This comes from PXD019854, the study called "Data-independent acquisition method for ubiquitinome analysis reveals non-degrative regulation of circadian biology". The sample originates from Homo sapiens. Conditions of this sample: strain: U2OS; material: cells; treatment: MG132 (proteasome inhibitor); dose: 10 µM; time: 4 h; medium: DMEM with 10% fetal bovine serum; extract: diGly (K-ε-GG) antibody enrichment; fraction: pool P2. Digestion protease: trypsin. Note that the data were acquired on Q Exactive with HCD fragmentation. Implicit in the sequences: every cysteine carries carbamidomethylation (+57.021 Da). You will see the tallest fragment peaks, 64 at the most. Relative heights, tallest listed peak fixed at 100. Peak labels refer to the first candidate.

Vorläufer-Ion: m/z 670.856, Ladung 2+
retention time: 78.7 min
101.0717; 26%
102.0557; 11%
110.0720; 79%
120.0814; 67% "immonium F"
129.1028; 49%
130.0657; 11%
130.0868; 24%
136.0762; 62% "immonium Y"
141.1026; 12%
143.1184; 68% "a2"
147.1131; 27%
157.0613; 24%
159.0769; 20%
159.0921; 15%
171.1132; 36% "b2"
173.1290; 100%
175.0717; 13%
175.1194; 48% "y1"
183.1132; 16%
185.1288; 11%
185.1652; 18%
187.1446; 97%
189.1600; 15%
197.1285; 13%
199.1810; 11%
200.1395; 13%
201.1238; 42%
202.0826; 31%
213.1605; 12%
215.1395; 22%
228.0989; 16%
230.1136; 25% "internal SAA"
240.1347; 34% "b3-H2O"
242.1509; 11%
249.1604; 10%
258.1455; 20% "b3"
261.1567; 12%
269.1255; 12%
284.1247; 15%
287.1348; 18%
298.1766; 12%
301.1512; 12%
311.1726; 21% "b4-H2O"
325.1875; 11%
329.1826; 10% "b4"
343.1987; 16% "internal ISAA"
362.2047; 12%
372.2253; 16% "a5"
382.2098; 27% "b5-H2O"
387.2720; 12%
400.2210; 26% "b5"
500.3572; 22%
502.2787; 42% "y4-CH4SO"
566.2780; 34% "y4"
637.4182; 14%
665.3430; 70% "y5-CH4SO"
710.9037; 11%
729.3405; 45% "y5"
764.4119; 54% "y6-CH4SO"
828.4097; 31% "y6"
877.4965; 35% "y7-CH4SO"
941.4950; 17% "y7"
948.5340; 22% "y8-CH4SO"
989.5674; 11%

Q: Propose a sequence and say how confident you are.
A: GISAALVYPFM[Oxidation]R (prob. 99%)